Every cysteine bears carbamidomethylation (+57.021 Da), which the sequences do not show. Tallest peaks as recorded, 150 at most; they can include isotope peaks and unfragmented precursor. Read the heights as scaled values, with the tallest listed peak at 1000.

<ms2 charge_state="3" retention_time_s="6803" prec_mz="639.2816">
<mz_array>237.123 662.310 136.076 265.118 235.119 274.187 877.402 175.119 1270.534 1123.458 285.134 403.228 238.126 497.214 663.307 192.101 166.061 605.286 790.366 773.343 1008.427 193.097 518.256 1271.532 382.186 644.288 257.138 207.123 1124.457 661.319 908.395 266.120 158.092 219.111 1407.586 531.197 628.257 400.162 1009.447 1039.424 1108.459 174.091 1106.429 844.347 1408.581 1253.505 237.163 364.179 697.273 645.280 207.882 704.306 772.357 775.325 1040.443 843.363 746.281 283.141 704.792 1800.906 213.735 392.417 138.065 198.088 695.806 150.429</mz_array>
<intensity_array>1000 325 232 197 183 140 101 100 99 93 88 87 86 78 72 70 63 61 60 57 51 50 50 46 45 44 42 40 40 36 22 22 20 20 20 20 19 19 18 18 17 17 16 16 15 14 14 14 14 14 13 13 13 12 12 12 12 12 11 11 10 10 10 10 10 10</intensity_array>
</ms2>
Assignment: TYFPHFDMSQGSDQ[Deamidated]VR
Match confidence: 99%
Explained intensity: 86%; Bond coverage: 13 of 15; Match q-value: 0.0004; From protein: Hemoglobin alpha, subunit D (HBAD, A0A674HCY7); Position in protein: 41-56; Precursor neutral mass: 1914.823 Da
Assigned peaks:
m/z 136.076: imm(Y)
m/z 158.092: y(1)-NH3
m/z 175.119: y(1)
m/z 207.123: int PH-CO
m/z 235.119: int PH
m/z 237.123: a(2)
m/z 238.126: a(2) iso1
m/z 257.138: int HF-CO
m/z 265.118: b(2)
m/z 266.120: b(2) iso1
m/z 274.187: y(2)
m/z 285.134: int HF
m/z 382.186: int FPH
m/z 400.162: int HFD
m/z 403.228: y(3)
m/z 497.214: int PHFD
m/z 518.256: y(4)
m/z 605.286: y(5)
m/z 628.257: int PHFDM
m/z 644.288: y(6)-H2O
m/z 645.280: y(6)-NH3
m/z 662.310: y(6)
m/z 704.306: y(12)++
m/z 772.357: y(7)-H2O
m/z 773.343: y(7)-NH3
m/z 790.366: y(7)
m/z 877.402: y(8)
m/z 908.395: b(7)
m/z 1008.427: y(9)
m/z 1039.424: b(8)
m/z 1106.429: y(10)-NH3
m/z 1108.459: b(9)-H2O
m/z 1123.458: y(10)
m/z 1124.457: y(10) iso1
m/z 1253.505: y(11)-NH3
m/z 1270.534: y(11)
m/z 1271.532: y(11) iso1
m/z 1407.586: y(12)
m/z 1408.581: y(12) iso1

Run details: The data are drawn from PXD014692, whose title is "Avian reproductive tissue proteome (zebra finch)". Sample origin: Taeniopygia guttata. Experimental condition: run type: fraction series; extract: RIPA buffer protein extract, SDS-PAGE in-gel tryptic digest. The protease here was trypsin. Spectra were acquired by HCD fragmentation; the instrument was Q Exactive.